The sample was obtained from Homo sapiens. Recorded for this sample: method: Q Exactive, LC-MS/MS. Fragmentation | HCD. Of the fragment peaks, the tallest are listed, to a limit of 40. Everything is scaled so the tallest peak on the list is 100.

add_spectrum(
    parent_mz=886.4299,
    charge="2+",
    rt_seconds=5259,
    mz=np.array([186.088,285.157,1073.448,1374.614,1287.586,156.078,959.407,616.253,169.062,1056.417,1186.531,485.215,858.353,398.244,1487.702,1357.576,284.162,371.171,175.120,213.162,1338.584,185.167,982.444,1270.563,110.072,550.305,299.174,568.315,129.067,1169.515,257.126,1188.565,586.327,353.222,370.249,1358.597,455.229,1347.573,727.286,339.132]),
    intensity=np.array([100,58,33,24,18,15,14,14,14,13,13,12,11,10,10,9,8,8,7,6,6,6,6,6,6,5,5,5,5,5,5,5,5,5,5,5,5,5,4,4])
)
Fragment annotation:
- y1+ +H, 156.078
- y2+ +T, 257.126
- y3+ +N, 371.171
- y4+ +N, 485.215
- y5+ +M, 616.253
- y7+ +NQ, 858.353
- y8+ +T, 959.407
- y9+ +N, 1073.448
- y10+ +I, 1186.531
- y11+ +T, 1287.586
- y12+ +S, 1374.614
- y13+ +L, 1487.702
- b2+ +GQ, 186.088
- b3+ +V, 285.157
- b4+ +L, 398.244
- b6+ +ST, 586.327
- y6-NH3+, 727.286
- y9-NH3+, 1056.417
- y10-NH3+, 1169.515
- y11-NH3+, 1270.563
- y12-NH3+, 1357.576
- b2-NH3+, 169.062
- b6-H2O+, 568.315
- a4+, 370.249
- internal VL-CO, 185.167
- internal VL, 213.162
- H immonium, 110.072
Rank 1: GQVLSTINTNQMNNTH - 0.99
Modifications: none; Molecular formula: C71H118N24O27S; Theoretical neutral mass: 1770.8319 Da; Precursor mass error: +7.5 ppm; Share of listed intensity explained: 86%; Cleavages seen: 13 of 15; Source protein: Transducin beta-like protein 2 (TBL2, Q9Y4P3); Protein's organism: Homo sapiens